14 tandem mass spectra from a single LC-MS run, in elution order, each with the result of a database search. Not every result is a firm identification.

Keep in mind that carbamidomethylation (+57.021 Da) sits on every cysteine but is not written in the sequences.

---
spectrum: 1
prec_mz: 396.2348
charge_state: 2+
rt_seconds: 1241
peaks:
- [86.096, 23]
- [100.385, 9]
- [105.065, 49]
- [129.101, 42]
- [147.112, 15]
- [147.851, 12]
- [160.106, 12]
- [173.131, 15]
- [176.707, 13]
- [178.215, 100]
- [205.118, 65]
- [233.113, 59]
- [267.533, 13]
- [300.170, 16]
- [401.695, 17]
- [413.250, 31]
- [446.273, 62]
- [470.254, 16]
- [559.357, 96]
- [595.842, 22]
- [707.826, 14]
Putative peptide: unassigned

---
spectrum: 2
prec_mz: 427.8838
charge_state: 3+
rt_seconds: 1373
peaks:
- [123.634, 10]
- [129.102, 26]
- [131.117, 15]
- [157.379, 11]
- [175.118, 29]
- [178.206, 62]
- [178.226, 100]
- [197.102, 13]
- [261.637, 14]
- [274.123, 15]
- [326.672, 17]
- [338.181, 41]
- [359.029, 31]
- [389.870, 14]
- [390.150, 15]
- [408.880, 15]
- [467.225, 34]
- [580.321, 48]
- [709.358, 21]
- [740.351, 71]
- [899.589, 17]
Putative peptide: KQQMGK[+114.0429]EYR
Confidence in the match: very likely
Error: +0.0 ppm | Source protein: 14-3-3 protein beta/alpha (YWHAB, P31946) | Order not fixed by the main ion series: K1-G5
Matched peaks: 338.181 y2, 467.225 y3, 175.118 y1, 709.358 y4

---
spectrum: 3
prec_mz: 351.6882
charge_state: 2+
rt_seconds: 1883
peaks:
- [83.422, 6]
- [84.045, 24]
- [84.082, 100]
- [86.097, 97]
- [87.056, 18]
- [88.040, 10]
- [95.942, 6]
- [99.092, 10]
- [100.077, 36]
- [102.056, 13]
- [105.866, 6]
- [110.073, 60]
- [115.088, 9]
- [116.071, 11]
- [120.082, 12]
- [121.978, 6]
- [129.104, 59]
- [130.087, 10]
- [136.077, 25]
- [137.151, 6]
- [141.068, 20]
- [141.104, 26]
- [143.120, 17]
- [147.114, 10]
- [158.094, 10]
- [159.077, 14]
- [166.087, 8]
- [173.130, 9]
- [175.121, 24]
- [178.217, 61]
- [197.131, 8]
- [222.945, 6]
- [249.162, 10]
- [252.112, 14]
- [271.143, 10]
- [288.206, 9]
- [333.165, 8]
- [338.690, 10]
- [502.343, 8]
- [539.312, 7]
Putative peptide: no confident match

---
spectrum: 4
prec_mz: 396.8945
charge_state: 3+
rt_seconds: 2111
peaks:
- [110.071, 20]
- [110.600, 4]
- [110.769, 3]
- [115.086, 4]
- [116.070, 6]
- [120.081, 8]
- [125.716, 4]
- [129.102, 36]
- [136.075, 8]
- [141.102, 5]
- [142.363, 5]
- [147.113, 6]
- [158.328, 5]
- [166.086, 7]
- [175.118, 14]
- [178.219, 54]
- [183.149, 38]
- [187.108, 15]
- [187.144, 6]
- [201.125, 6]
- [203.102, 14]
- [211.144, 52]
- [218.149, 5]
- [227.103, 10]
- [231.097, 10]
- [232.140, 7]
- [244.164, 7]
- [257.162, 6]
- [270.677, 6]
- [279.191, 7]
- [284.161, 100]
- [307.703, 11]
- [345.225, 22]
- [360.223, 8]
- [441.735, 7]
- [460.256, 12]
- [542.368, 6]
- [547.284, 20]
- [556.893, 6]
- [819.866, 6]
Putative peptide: KSK[+114.0429]ALSDLGR
Confidence in the match: likely
Runners-up: K[+114.0429]SKALSDLGR [long shot]
The peaks do not settle the modification site.
Source protein: Zinc finger CCCH domain-containing protein 7A (ZC3H7A, Q8IWR0)
Matched peaks, assuming the first: 345.225 y3, 547.284 y5, 175.118 y1, 460.256 y4, 232.140 y2

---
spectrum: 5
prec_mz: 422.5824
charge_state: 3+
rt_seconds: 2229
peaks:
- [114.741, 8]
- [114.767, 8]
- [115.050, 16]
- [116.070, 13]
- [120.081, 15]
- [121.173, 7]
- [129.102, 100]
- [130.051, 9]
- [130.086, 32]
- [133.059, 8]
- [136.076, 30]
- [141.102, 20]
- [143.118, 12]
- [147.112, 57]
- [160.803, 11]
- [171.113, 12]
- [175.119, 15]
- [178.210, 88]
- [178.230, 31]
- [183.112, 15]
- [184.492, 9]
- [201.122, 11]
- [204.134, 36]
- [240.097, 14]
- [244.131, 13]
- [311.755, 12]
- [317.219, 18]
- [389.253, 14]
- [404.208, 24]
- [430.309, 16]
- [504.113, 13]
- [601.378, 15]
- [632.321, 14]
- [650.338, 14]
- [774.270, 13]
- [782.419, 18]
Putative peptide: unknown

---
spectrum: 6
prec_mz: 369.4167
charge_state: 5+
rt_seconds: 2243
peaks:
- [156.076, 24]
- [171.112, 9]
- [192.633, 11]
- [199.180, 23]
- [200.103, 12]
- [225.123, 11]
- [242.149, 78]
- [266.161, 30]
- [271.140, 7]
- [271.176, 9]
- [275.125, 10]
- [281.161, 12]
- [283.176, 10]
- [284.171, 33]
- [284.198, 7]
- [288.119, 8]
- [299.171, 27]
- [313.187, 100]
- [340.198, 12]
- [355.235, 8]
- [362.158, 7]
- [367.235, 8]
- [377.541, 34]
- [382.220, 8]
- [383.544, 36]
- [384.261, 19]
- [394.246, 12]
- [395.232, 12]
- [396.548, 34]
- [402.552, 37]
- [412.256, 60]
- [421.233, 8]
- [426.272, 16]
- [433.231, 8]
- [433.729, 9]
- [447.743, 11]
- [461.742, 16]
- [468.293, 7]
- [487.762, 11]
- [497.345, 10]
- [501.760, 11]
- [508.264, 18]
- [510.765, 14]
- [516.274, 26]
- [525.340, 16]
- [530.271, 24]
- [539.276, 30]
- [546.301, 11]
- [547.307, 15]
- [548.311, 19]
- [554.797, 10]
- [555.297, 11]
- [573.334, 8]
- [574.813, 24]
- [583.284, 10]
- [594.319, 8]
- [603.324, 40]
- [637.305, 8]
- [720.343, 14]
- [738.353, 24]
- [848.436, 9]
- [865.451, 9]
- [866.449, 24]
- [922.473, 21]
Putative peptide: no reliable match

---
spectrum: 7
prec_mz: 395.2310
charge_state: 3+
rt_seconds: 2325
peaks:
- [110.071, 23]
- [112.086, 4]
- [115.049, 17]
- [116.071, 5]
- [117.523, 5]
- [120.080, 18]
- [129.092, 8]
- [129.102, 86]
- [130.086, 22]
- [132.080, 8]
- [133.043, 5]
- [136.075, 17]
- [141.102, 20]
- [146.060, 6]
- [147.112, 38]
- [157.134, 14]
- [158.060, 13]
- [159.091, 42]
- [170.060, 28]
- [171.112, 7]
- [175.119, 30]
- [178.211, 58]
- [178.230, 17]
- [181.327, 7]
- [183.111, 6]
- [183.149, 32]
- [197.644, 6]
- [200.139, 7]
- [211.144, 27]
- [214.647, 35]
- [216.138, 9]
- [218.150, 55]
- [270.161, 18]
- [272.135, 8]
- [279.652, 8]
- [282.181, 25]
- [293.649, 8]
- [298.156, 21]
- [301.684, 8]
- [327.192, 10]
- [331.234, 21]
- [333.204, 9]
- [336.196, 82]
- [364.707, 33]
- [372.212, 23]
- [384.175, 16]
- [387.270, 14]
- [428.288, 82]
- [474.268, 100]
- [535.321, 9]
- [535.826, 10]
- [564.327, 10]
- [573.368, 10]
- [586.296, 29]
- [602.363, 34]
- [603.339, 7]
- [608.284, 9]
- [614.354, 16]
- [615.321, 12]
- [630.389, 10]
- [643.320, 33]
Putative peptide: DRK[+114.0429]EIPLAK
Confidence in the match: very likely
Error: -0.8 ppm | Source protein: DNA replication licensing factor MCM6 (MCM6, Q14566) | Order not fixed by the main ion series: D1-R2, K3-E4
Matched peaks: 129.102 y1-H2O, 428.288 y4, 218.150 y2, 147.112 y1, 214.647 y4²⁺, 643.320 b4, 282.181 int PLA, 130.086 y1-NH3, 331.234 y3, 615.321 a4, 327.192 y6-NH3²⁺, 272.135 b2, 200.139 y2-H2O, 112.086 imm R-NH3

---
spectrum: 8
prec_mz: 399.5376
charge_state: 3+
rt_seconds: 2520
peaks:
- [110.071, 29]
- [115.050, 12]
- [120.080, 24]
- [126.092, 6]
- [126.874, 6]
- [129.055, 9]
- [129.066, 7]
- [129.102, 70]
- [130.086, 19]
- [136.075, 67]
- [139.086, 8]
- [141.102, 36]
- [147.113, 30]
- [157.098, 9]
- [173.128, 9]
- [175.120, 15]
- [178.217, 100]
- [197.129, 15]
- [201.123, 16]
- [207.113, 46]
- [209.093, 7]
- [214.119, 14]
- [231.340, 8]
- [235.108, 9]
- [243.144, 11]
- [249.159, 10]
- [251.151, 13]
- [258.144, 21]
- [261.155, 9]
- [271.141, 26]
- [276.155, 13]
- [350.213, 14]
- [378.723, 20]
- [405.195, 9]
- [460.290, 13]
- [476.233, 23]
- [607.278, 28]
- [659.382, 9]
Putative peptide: AYLK[+114.0429]MAEEK
Confidence in the match: near certain
Error: +0.2 ppm | Source protein: Eukaryotic translation initiation factor 3 subunit A (EIF3A, Q14152) | Order not fixed by the main ion series: A1-Y2, L3-K4
Matched peaks: 129.102 y1-H2O, 136.075 imm Y, 207.113 a2, 147.113 y1, 607.278 y5, 476.233 y4, 258.144 y2-H2O, 130.086 y1-NH3, 276.155 y2, 235.108 b2, 405.195 y3

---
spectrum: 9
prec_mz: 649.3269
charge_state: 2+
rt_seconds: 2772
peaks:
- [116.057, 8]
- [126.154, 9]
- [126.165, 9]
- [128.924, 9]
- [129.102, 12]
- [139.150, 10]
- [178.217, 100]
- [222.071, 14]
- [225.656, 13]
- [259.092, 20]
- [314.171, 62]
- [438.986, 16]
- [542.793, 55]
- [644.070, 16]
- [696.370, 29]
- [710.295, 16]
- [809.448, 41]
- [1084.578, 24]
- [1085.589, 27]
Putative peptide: EEMVLSGK[+114.0429]YK
Confidence in the match: very likely
Error: +0.7 ppm | Source protein: Actin-related protein 6 (ACTR6, Q9GZN1) | Order not fixed by the main ion series: M3-V4, S6-K10
Matched peaks: 809.448 y6, 696.370 y5, 259.092 b2, 129.102 y1-H2O

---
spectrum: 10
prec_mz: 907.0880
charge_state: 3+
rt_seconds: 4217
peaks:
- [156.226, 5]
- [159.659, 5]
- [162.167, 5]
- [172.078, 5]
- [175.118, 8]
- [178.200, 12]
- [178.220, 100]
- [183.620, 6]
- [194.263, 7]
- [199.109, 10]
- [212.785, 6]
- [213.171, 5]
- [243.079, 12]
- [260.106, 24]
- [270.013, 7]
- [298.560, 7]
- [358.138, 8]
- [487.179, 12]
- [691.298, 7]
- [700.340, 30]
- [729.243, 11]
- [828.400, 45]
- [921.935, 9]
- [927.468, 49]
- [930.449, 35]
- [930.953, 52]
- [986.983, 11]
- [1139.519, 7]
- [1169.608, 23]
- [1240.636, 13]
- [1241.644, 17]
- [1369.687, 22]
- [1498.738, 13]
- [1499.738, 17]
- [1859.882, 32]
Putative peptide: no peptide assigned

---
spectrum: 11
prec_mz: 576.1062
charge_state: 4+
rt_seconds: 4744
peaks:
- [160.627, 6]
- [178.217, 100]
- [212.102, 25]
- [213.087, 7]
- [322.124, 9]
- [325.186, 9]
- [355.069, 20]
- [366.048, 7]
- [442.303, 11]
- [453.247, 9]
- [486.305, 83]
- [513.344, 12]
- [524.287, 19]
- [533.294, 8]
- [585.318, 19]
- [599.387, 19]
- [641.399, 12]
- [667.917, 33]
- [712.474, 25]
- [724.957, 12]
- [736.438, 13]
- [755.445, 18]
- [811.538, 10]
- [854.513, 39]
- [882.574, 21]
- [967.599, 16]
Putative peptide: no reliable match

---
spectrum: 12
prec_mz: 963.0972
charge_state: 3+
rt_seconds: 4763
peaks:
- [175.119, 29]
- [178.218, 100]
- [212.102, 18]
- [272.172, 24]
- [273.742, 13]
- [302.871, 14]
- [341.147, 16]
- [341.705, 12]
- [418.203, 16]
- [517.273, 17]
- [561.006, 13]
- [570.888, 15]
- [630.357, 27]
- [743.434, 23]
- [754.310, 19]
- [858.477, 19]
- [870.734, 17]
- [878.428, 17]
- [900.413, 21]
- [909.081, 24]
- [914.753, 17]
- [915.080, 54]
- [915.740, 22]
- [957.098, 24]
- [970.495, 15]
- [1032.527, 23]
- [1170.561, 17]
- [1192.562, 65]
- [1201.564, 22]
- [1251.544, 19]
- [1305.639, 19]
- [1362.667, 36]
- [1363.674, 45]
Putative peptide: not identified

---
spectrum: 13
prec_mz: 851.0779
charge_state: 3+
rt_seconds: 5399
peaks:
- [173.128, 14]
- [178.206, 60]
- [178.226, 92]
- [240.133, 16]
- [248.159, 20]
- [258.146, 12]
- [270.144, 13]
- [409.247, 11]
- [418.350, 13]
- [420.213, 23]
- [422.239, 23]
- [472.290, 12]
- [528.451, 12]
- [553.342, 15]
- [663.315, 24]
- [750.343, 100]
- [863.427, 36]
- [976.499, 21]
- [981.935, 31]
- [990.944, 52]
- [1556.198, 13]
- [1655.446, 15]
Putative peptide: none found

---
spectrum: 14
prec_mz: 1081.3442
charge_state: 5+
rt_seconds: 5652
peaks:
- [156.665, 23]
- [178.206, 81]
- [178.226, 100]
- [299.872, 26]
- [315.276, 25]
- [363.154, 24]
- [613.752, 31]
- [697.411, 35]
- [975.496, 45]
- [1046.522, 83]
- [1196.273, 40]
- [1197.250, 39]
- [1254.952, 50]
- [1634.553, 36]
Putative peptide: unassigned

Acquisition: The sample comes from Homo sapiens. Recorded for this sample: strain: HEK293T; material: cells; genotype: mysterin wild type overexpression; extract: K-ε-GG ubiquitin remnant peptide enrichment. Digestion: trypsin. These are HCD spectra acquired on Orbitrap Fusion Lumos.